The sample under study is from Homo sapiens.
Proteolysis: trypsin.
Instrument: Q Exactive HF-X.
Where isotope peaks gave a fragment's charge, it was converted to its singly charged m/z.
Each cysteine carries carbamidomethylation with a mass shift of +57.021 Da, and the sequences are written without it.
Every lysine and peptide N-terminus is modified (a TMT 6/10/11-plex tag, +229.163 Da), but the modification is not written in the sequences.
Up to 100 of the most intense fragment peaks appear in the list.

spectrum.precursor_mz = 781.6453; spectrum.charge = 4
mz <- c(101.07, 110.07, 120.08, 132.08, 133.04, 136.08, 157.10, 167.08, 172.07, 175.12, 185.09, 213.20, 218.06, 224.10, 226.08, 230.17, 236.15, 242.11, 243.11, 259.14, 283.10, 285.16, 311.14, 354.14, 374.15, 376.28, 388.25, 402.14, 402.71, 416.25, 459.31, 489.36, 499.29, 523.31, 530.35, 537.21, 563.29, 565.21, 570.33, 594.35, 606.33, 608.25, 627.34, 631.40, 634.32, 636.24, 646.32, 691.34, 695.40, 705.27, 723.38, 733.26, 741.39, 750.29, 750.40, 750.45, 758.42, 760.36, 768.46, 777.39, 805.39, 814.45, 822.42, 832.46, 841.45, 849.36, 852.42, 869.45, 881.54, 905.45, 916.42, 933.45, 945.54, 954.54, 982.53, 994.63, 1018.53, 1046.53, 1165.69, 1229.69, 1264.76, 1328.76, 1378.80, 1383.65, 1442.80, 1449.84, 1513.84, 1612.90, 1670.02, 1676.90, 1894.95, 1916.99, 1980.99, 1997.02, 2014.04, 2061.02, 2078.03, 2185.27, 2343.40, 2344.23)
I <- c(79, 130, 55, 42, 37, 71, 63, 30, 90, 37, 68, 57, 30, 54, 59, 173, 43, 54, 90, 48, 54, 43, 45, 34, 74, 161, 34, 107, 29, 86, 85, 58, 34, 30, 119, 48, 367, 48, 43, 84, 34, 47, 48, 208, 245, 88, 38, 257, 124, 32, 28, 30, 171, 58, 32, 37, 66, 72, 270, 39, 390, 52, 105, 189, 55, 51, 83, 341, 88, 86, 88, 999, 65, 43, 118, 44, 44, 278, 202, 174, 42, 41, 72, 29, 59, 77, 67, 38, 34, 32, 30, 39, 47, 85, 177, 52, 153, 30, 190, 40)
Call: WM(+15.99)AGNQLPSGCYANVGNLLHTAM(+15.99)K
Estimated confidence: very high
Monoisotopic mass: 3122.5506 Da | Precursor error: +0.5 ppm | Backbone bonds with an ion: 19 of 23 | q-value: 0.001 | Protein: Alpha-2-macroglobulin-like protein 1 (A2ML1, A8K2U0) | Measured neutral mass: 3122.552 Da | Stretches of unproven order: S9-C11, G16-L18
Assigned peaks:
y1	376.28
y2	523.31
y3	594.35
y4	695.40
y5	832.46
y6	945.54
y9	1229.69
y10	1328.76
y11	1442.80
y12	1513.84
y13	1676.90
y16	1980.99
y17	2078.03
b1	416.25
b2	563.29
b3	634.32
b4	691.34
b5	805.39
b6	933.45
b7	1046.53
y2-CH4SO	459.31
y3-CH4SO	530.35
y4-CH4SO	631.40
y5-CH4SO	768.46
y5-H2O	814.45
y6-CH4SO	881.54
y7-CH4SO	994.63
y9-CH4SO	1165.69
y10-CH4SO	1264.76
y11-CH4SO	1378.80
y12-CH4SO	1449.84
y13-CH4SO	1612.90
y16-CH4SO	1916.99
y17-CH4SO	2014.04
y17-NH3	2061.02
b2-CH4SO	499.29
b3-CH4SO	570.33
b4-CH4SO	627.34
b5-CH4SO	741.39
b6-CH4SO	869.45
b6-NH3	916.42
b7-CH4SO	982.53
a1	388.25
a3	606.33
a6	905.45
a7	1018.53
precursor-NH3++++	777.39
internal VG	157.10
internal PS-H2O	167.08
internal GN	172.07
internal PS	185.09
internal GC	218.06
internal PSG-H2O	224.10
internal PSG	242.11
internal NQ	243.11
internal ANV	285.16
internal PSGC	402.14
internal PSGCY	565.21
internal PSGCYA	636.24
imm(Q)	101.07
imm(H)	110.07
imm(C(cam))	133.04
imm(Y)	136.08
whole tag	230.17